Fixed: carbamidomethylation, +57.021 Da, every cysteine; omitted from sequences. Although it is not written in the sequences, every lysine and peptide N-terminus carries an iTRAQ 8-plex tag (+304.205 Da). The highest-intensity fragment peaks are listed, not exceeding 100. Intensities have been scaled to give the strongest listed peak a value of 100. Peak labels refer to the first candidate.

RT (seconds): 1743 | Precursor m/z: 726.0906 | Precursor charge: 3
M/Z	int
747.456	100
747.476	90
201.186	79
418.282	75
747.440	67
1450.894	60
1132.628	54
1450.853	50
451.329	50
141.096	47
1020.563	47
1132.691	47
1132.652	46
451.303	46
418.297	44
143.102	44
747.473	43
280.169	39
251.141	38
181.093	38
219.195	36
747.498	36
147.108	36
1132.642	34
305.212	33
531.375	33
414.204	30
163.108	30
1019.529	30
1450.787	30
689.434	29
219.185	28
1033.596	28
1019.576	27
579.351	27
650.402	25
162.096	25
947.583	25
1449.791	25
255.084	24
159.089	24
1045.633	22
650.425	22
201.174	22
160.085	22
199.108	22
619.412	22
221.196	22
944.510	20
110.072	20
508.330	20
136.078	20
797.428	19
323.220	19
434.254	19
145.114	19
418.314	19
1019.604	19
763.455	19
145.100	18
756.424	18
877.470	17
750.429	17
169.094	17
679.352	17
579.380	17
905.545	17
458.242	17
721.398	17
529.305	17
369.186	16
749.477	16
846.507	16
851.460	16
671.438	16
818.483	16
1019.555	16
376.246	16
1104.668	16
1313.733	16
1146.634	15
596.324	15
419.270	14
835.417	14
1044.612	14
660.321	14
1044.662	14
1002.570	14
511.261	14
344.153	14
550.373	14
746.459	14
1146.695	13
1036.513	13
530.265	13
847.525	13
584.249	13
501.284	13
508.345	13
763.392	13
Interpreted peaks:
508.345: y2
579.380: y3
650.425: y4
747.473: y5
947.583: y7
418.297: b1
531.375: b2
818.483: b5
1019.576: b7
1132.652: b8
671.438: b4-H2O
1313.733: b10-NH3
305.212: whole tag
Rank 1: ILSAESNLPTVPAAGK (0.90)
Modified residues: only the fixed ones; Formula: C83[13C]14H166N24[15N]2O29; Precursor mass error: -10.3 ppm; Explained intensity: 13%; Residues the ladder does not order: S3-E5, S6-N7, T10-V11, G15-K16

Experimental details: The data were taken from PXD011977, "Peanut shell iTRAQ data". Sample from Arachis hypogaea. The sample: run type: fraction series; material: shell; extract: high-pH reversed-phase peptide fraction; itraq channels: mixed treatment conditions. For digestion, trypsin was used. The mass spectrometer was TripleTOF 5600.